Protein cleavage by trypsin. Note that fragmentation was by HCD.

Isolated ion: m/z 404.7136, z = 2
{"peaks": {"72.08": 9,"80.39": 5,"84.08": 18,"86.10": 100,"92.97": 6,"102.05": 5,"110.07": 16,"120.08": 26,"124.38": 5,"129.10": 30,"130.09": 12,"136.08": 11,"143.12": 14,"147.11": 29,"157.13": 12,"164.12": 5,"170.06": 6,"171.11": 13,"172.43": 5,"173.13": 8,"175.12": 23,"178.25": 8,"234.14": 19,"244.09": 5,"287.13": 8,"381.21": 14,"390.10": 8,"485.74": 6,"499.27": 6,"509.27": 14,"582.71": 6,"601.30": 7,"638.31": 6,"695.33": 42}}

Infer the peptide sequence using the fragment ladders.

The precursor, m/z 404.7136 with charge state 2+, has neutral mass 807.413 Da.

y series, C-terminal end first, starting from the mass of water plus a proton (19.018):
y1 147.11: +128.09 = K
y2 234.14: +87.03 = S
y3 381.21: +147.07 = F
y(n) 509.27: +128.06 = a gap that could be Q, or A + G
y(n) 638.31: +129.04 = E
y(n) 695.33: +57.02 = G
MH+ minus the last y ion: 113.09 = L/I

These steps get as far as LGE[128.06]FSK, leaving the gaps open. L is written for L/I.

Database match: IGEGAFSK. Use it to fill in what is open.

128.06 Da is GA, whose residues add up to 128.059.
Peptide mass: 807.413 Da (calculated).

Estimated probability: 99%
Peak labels:
- imm L/I, 86.10
- y7, 695.33
- y1-18, 129.10
- y1, 147.11
- imm F, 120.08
- y2, 234.14
- imm K-17, 84.08
- y5, 509.27
- y3, 381.21
- a2, 143.12
- b2, 171.11
- y1-17, 130.09
- y6, 638.31
- GEG internal, 244.09
- imm E, 102.05